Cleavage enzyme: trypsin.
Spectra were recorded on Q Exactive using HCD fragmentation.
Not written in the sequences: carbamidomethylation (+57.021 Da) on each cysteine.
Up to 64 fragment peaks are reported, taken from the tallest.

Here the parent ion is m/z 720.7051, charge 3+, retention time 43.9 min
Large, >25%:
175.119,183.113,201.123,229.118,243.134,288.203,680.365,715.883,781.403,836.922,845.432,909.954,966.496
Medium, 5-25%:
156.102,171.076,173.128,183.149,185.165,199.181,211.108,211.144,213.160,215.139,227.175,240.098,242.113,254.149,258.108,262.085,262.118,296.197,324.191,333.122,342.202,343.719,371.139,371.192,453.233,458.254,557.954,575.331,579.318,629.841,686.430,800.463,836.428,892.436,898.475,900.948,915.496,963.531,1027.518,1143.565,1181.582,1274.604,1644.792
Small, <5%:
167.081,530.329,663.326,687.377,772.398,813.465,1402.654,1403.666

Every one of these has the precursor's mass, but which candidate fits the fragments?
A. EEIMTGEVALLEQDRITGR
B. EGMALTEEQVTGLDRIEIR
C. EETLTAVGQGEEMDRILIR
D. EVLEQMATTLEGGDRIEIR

EVLEQMATTLEGGDRIEIR, choice D.

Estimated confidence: almost certain, 99%
Labelled peaks:
| m/z | ion |
|---|---|
| 175.119 | y1 |
| 185.165 | int. VL-CO |
| 201.123 | a2 |
| 211.108 | b2-H2O |
| 213.160 | int. VL |
| 215.139 | int. TL |
| 229.118 | b2 |
| 240.098 | int. EQ-H2O |
| 243.134 | int. LE |
| 258.108 | int. EQ |
| 288.203 | y2 |
| 324.191 | b3-H2O |
| 342.202 | b3 |
| 343.719 | y5++ |
| 371.192 | int. LEQ |
| 453.233 | b4-H2O |
| 458.254 | y8++ |
| 530.329 | y4 |
| 579.318 | y10++ |
| 629.841 | y11++ |
| 680.365 | y12++ |
| 686.430 | y5 |
| 715.883 | y13++ |
| 772.398 | y14-H2O++ |
| 781.403 | y14++ |
| 836.428 | y15-H2O++ |
| 836.922 | y15-NH3++ |
| 845.432 | y15++ |
| 898.475 | y8-NH3 |
| 900.948 | y16-H2O++ |
| 909.954 | y16++ |
| 915.496 | y8 |
| 966.496 | y17++ |
| 1027.518 | y9-NH3 |